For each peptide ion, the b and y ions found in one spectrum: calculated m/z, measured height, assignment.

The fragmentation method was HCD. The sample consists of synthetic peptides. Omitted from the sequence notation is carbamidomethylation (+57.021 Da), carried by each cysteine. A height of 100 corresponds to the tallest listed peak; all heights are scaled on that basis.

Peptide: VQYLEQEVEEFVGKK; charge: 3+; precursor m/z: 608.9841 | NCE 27
799.409 = 100 (y13 2+); 228.134 = 48 (b2); 717.877 = 19 (y12 2+); 661.335 = 15 (y11 2+); 836.451 = 12 (y7); 863.438 = 10 (y14 2+);
332.229 = 7 (y3); 391.198 = 6 (b3); 935.520 = 6 (y8); 707.409 = 5 (y6); 596.814 = 5 (y10 2+); 578.366 = 4 (y5);
1064.562 = 4 (y9); 890.425 = 3 (b7); 1321.663 = 3 (y11); 147.113 = 3 (y1); 1192.621 = 3 (y10); 468.263 = 3 (y8 2+);
431.298 = 3 (y4); 633.324 = 2 (b5); 504.282 = 2 (b4); 761.383 = 2 (b6); 418.729 = 1 (y7 2+); 532.785 = 1 (y9 2+);
275.208 = 1 (y2); 354.208 = 1 (y6 2+); 1434.747 = 1 (y12); 989.494 = 1 (b8); 289.687 = 1 (y5 2+); 1247.579 = 1 (b10)

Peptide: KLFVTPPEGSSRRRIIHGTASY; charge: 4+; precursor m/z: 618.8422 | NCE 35
182.081 = 100 (y1); 628.666 = 65 (y17 3+); 942.495 = 51 (y17 2+); 893.969 = 40 (y16 2+); 269.113 = 32 (y2); 662.349 = 27 (y18 3+);
993.019 = 25 (y18 2+); 744.394 = 24 (y20 3+); 242.186 = 21 (b2); 596.315 = 19 (y16 3+); 780.921 = 10 (y14 2+); 1042.553 = 9 (y19 2+);
488.323 = 8 (b4); 695.371 = 8 (y19 3+); 389.255 = 8 (b3); 782.089 = 7 (y21 3+); 520.950 = 6 (y14 3+); 845.443 = 5 (y15 2+);
589.371 = 5 (b5); 1017.548 = 5 (y9); 764.429 = 4 (b21 3+); 735.419 = 4 (b20 3+); 861.446 = 4 (y8); 806.458 = 2 (b14 2+)

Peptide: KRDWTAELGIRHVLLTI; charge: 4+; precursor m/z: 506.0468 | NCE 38
732.397 = 100 (b12 2+); 781.931 = 45 (b13 2+); 132.102 = 38 (y1); 663.867 = 38 (b11 2+); 233.150 = 29 (y2); 488.600 = 26 (b12 3+);
838.473 = 24 (b14 2+); 521.623 = 9 (b13 3+); 400.230 = 7 (b3); 444.222 = 6 (b7 2+); 559.318 = 4 (b14 3+); 887.437 = 4 (b7);
344.182 = 3 (b5 2+)

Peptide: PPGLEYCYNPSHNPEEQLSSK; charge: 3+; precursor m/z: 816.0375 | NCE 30
917.457 = 100 (y8); 765.328 = 59 (b13 2+); 321.177 = 43 (y3); 1031.500 = 40 (y9); 1094.461 = 36 (b9); 234.145 = 32 (y2);
676.826 = 28 (y12 2+); 584.783 = 26 (y10 2+); 817.355 = 24 (b7); 494.261 = 19 (b5); 147.113 = 17 (y1); 708.306 = 16 (b12 2+);
1168.559 = 16 (y10); 1278.546 = 16 (b11); 980.418 = 16 (b8); 657.324 = 14 (b6); 434.261 = 14 (y4); 1006.926 = 13 (b17 2+);
1352.644 = 12 (y12); 365.218 = 12 (b4); 691.362 = 11 (y6); 562.320 = 11 (y5); 942.896 = 11 (b16 2+); 1175.026 = 10 (y20 2+);
1126.500 = 10 (y19 2+); 878.375 = 8 (b15 2+); 1041.447 = 7 (y17 2+); 976.926 = 7 (y16 2+); 1255.591 = 6 (y11); 895.394 = 6 (y15 2+);
820.405 = 6 (y7); 252.134 = 5 (b3); 1063.468 = 5 (b18 2+); 1097.989 = 4 (y18 2+); 195.113 = 4 (b2); 1415.605 = 4 (b12);
1529.648 = 4 (b13); 815.379 = 4 (y14 2+); 459.232 = 4 (y8 2+); 733.847 = 3 (y13 2+); 516.254 = 3 (y9 2+); 1106.984 = 2 (b19 2+);
628.299 = 1 (y11 2+)

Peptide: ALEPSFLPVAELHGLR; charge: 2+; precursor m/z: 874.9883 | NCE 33
991.568 = 100 (y9); 1435.806 = 16 (y13); 185.128 = 15 (b2); 1104.652 = 14 (y10); 718.406 = 12 (y13 2+); 496.288 = 9 (y9 2+);
795.447 = 7 (y7); 595.367 = 6 (y5); 1251.721 = 5 (y11); 345.224 = 4 (y3); 482.283 = 4 (y4); 1338.753 = 4 (y12);
645.324 = 4 (b6); 724.410 = 3 (y6); 894.516 = 3 (y8); 758.408 = 3 (b7); 552.830 = 2 (y10 2+); 175.119 = 2 (y1);
626.364 = 1 (y11 2+); 1564.848 = 1 (y14); 782.928 = 1 (y14 2+); 288.203 = 1 (y2); 669.880 = 1 (y12 2+); 411.224 = 1 (b4);
954.529 = 1 (b9); 447.761 = 1 (y8 2+); 1461.774 = 1 (b14)

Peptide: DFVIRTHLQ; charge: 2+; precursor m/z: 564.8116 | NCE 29
435.235 = 100 (b7 2+); 491.777 = 85 (b8 2+); 869.463 = 53 (b7); 263.103 = 46 (b2); 767.452 = 27 (y6); 362.171 = 19 (b3);
866.521 = 19 (y7); 507.298 = 19 (y8 2+); 433.764 = 18 (y7 2+); 260.160 = 17 (y2); 147.076 = 15 (y1); 654.368 = 14 (y5);
732.404 = 7 (b6); 982.547 = 7 (b8); 631.356 = 6 (b5); 397.219 = 4 (y3); 498.267 = 4 (y4); 384.230 = 3 (y6 2+);
475.255 = 2 (b4); 327.688 = 1 (y5 2+)